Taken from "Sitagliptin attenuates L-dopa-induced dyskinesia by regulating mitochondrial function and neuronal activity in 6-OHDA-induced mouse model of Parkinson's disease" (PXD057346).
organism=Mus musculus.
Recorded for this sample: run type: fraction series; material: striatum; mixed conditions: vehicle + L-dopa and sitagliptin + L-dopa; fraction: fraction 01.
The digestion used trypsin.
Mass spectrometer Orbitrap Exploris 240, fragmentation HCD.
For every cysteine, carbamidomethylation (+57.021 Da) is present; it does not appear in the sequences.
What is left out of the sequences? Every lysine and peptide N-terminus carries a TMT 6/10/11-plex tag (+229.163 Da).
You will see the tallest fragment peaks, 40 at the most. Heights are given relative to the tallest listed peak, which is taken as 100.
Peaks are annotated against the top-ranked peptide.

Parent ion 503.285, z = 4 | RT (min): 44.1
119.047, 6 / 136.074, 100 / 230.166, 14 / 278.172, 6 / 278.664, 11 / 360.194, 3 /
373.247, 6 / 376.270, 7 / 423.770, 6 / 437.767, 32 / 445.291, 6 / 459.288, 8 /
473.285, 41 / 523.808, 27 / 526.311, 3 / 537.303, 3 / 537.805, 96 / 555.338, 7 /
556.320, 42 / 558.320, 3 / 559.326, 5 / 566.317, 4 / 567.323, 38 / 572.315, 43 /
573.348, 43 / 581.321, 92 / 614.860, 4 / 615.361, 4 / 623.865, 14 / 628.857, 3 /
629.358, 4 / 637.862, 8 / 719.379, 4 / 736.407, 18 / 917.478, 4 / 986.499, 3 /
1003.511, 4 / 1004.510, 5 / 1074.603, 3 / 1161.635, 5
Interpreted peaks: y1 +K (376.270), y2 +S[Dehydrated] (445.291), y3 +Q (573.348), y4 +Y (736.407), b3++ +SKA (373.247), b4++ +E (437.767), b5++ +A (473.285), b6 +E (1074.603), b6++ (537.805), b7 +S (1161.635), b7++ (581.321), b8++ +L (637.862), y3-H2O (555.338), y3-NH3 (556.320), y3-H2O++ (278.172), y3-NH3++ (278.664), y4-NH3 (719.379), y4-NH3++ (360.194), b7-H2O++ (572.315), b8-H2O++ (628.857), imm. Y (136.074), cleaved tag (230.166), b8-H2O++ iso1 (629.358)
Candidates:
1. SKAEAESLYQS[Dehydrated]K [0.90]
PTMs: dehydration on S11
Elemental formula: C81[13C]12H151N18[15N]3O27
Calculated mass: 2009.1402 Da
Source protein: Keratin, type II cytoskeletal 1 (KRT1, P04264)
Location: 365-376
Species: Homo sapiens
Order taken from the database: S1-A3